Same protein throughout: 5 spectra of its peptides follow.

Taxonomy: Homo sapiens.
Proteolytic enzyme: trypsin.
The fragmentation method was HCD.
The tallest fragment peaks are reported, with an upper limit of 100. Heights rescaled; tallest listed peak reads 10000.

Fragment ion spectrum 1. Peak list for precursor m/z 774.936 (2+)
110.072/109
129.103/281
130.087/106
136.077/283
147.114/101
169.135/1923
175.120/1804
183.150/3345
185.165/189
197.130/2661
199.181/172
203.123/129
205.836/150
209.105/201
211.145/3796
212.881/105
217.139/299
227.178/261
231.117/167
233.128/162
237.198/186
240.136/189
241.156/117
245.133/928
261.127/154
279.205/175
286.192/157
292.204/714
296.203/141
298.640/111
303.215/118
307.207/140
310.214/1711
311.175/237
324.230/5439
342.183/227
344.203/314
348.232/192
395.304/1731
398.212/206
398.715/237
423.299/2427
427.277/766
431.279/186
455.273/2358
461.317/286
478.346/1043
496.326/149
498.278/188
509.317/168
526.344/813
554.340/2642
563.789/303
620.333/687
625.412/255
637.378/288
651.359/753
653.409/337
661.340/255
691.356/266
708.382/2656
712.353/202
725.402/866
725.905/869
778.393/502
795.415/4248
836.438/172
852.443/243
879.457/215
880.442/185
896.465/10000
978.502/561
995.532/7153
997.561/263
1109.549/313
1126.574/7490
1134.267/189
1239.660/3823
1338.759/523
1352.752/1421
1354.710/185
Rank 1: VPILMVTSGGYQKR (0.99)
Peaks accounted for: imm Y at 136.077 | a(2)+ at 169.135 | y(1)+ at 175.120 | int. PI-CO at 183.150 | b(2)+ at 197.130 | int. IL-CO at 199.181 | int. MV-CO at 203.123 | int. PI at 211.145 | int. LM-CO at 217.139 | int. IL at 227.178 | int. MV at 231.117 | int. LM at 245.133 | y(2)-NH3+ at 286.192 | b(3)-H2O+ at 292.204 | y(2)+ at 303.215 | b(3)+ at 310.214 | int. PIL at 324.230 | int. LMV at 344.203 | a(4)+ at 395.304 | y(7)++ at 398.212 | b(4)+ at 423.299 | y(3)+ at 431.279 | int. PILM at 455.273 | a(5)+ at 526.344 | b(5)+ at 554.340 | y(10)++ at 563.789 | y(11)++ at 620.333 | a(6)+ at 625.412 | y(5)+ at 651.359 | b(6)+ at 653.409 | y(6)-NH3+ at 691.356 | y(6)+ at 708.382 | y(13)++ at 725.402 | y(13)++ M+1 at 725.905 | y(7)-NH3+ at 778.393 | y(7)+ at 795.415 | y(8)+ at 896.465 | y(9)-NH3+ at 978.502 | y(9)+ at 995.532 | y(10)-NH3+ at 1109.549 | y(10)+ at 1126.574 | y(11)+ at 1239.660 | y(12)+ at 1352.752

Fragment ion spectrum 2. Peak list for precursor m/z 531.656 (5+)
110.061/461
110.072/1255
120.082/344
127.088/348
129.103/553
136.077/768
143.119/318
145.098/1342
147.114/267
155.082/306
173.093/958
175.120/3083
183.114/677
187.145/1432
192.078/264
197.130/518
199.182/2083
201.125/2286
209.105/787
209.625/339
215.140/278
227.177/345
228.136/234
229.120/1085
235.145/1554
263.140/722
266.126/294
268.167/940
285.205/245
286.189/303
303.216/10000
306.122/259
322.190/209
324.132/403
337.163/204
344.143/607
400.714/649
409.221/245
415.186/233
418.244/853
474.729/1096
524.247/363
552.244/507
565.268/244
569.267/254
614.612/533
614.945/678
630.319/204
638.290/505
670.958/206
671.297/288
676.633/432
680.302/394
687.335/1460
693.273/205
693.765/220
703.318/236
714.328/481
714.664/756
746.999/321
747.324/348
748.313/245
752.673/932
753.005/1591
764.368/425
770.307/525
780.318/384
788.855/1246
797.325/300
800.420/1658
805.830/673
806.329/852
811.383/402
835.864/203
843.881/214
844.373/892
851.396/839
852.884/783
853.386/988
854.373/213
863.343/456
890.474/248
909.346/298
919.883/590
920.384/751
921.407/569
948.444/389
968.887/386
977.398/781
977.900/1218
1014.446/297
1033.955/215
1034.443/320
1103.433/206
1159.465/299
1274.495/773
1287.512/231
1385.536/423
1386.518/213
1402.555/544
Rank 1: ATIIDLDAHQGNGHERDFMDDKR (0.99)
Peaks accounted for: imm H at 110.072 | imm F at 120.082 | a(2)+ at 145.098 | b(2)-H2O+ at 155.082 | b(2)+ at 173.093 | y(1)+ at 175.120 | y(3)++ at 209.625 | b(3)-H2O+ at 268.167 | y(2)-H2O+ at 285.205 | y(2)-NH3+ at 286.189 | y(2)+ at 303.216 | int. DAH at 324.132 | int. AHQ at 337.163 | int. DLDA at 415.186 | y(3)+ at 418.244 | y(15)+++ at 614.612 | y(15)+++ M+1 at 614.945 | y(16)+++ at 638.290 | y(17)+++ at 676.633 | y(11)++ at 703.318 | y(18)+++ at 714.328 | y(18)+++ M+1 at 714.664 | y(19)+++ at 752.673 | y(19)+++ M+1 at 753.005 | y(13)++ at 788.855 | y(6)+ at 811.383 | y(14)-H2O++ at 843.881 | y(14)-NH3++ at 844.373 | y(14)++ at 852.884 | y(14)++ M+1 at 853.386 | y(15)++ at 921.407 | y(17)++ at 1014.446

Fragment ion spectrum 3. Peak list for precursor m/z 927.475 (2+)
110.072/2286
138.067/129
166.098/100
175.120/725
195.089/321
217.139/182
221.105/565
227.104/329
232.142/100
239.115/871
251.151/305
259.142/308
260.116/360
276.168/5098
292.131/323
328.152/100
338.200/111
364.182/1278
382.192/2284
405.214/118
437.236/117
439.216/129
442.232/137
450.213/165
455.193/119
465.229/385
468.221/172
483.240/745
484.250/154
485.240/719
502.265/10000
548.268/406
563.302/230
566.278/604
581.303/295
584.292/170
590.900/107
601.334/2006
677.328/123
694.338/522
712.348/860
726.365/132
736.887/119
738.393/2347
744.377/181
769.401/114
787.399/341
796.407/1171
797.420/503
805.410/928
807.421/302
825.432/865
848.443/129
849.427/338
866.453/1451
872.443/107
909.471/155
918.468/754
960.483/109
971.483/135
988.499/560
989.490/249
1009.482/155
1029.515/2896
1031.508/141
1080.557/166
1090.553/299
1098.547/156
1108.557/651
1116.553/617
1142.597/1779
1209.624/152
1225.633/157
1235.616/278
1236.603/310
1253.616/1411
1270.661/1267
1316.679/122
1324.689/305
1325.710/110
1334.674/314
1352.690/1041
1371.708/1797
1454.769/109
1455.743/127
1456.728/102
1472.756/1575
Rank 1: MLHTTQLYQHVPETR (0.99)
Peaks accounted for: imm H at 110.072 | y(1)+ at 175.120 | a(2)+ at 217.139 | int. HT-H2O at 221.105 | int. PE at 227.104 | int. HT at 239.115 | int. LH at 251.151 | y(2)-NH3+ at 259.142 | y(2)+ at 276.168 | int. YQ at 292.131 | int. PET at 328.152 | b(3)-H2O+ at 364.182 | b(3)+ at 382.192 | y(3)+ at 405.214 | b(4)-H2O+ at 465.229 | int. HTTQ at 468.221 | b(4)+ at 483.240 | y(4)-H2O+ at 484.250 | y(4)-NH3+ at 485.240 | y(4)+ at 502.265 | b(5)-H2O+ at 566.278 | b(5)+ at 584.292 | y(5)+ at 601.334 | b(6)-H2O+ at 694.338 | b(6)+ at 712.348 | y(12)++ at 736.887 | y(6)+ at 738.393 | y(13)-H2O++ at 796.407 | y(13)++ at 805.410 | b(7)-H2O+ at 807.421 | b(7)+ at 825.432 | y(7)-H2O+ at 848.443 | y(7)-NH3+ at 849.427 | y(7)+ at 866.453 | parent-H2O++ at 918.468 | b(8)+ at 988.499 | y(8)+ at 1029.515 | b(9)-H2O+ at 1098.547 | b(9)+ at 1116.553 | y(9)+ at 1142.597 | b(10)-H2O+ at 1235.616 | b(10)+ at 1253.616 | y(10)+ at 1270.661 | a(11)+ at 1324.689 | b(11)-H2O+ at 1334.674 | b(11)+ at 1352.690 | y(11)+ at 1371.708 | y(12)-NH3+ at 1455.743 | y(12)+ at 1472.756

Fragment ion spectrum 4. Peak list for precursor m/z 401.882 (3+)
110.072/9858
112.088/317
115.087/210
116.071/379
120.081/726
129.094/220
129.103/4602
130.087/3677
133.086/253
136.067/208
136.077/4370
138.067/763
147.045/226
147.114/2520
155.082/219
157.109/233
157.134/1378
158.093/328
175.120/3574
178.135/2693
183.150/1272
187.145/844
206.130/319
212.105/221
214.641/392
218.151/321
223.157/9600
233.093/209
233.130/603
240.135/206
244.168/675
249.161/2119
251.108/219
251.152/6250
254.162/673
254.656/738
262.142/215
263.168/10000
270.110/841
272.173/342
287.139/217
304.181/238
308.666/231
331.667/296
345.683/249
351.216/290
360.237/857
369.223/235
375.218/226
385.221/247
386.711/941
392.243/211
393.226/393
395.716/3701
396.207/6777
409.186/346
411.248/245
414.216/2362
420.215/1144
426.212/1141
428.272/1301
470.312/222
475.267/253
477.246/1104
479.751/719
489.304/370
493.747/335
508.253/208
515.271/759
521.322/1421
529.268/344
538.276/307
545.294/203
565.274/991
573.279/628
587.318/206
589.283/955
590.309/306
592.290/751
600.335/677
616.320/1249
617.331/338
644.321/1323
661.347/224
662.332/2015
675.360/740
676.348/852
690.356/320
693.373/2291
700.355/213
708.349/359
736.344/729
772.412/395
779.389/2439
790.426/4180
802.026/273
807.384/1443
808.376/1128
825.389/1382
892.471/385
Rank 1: HIYPGDRFAK (0.99)
Peaks accounted for: imm H at 110.072 | imm R-NH3 at 112.088 | imm F at 120.081 | y(1)-H2O+ at 129.103 | y(1)-NH3+ at 130.087 | imm Y at 136.077 | y(1)+ at 147.114 | int. PG at 155.082 | y(2)+ at 218.151 | a(2)+ at 223.157 | b(2)+ at 251.152 | int. PGD at 270.110 | int. RF at 304.181 | int. RFA at 375.218 | y(7)-H2O++ at 386.711 | y(7)++ at 395.716 | parent-NH3+++ at 396.207 | b(3)+ at 414.216 | b(7)++ at 420.215 | int. PGDR at 426.212 | y(8)++ at 477.246 | b(8)++ at 493.747 | y(4)+ at 521.322 | b(9)++ at 529.268 | int. PGDRF at 573.279 | int. PGDRFA at 644.321 | y(6)-H2O+ at 675.360 | y(6)-NH3+ at 676.348 | y(6)+ at 693.373 | y(7)-H2O+ at 772.412 | y(7)+ at 790.426

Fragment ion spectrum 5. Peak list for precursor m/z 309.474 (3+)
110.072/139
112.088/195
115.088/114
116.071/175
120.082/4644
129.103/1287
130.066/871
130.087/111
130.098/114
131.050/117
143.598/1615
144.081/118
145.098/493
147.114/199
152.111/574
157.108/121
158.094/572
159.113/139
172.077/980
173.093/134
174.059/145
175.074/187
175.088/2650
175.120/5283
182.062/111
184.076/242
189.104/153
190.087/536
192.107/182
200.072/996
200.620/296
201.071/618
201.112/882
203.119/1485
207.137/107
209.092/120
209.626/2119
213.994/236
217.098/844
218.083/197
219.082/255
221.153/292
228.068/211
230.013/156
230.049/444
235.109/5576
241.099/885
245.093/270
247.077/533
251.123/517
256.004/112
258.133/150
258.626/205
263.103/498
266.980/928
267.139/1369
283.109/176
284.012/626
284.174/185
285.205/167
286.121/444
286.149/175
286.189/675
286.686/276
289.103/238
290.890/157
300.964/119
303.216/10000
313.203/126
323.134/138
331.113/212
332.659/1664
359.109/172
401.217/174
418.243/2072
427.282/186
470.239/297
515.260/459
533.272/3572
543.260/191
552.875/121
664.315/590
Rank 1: DFMDDKR (0.98)
Peaks accounted for: imm R-NH3 at 112.088 | imm F at 120.082 | y(2)-NH3++ at 143.598 | y(2)++ at 152.111 | y(1)-H2O+ at 157.108 | y(1)-NH3+ at 158.094 | y(1)+ at 175.120 | y(3)-H2O++ at 200.620 | y(3)-NH3++ at 201.112 | y(3)++ at 209.626 | int. MD-CO at 219.082 | a(2)+ at 235.109 | b(2)-H2O+ at 245.093 | int. MD at 247.077 | y(4)-H2O++ at 258.133 | y(4)-NH3++ at 258.626 | b(2)+ at 263.103 | y(4)++ at 267.139 | y(2)-H2O+ at 285.205 | y(2)-NH3+ at 286.189 | y(2)+ at 303.216 | y(5)++ at 332.659 | y(3)-NH3+ at 401.217 | y(3)+ at 418.243 | y(4)-H2O+ at 515.260 | y(4)+ at 533.272 | y(5)+ at 664.315

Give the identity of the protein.
Histone deacetylase 11 (HDAC11, Q96DB2).

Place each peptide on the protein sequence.
MLHTTQLYQHVPETR (1-15), ATIIDLDAHQGNGHERDFMDDKR (175-197), DFMDDKR (191-197), HIYPGDRFAK (207-216), VPILMVTSGGYQKR (294-307).

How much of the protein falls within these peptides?
The coverage comes to 62 of 347 residues, or 18%.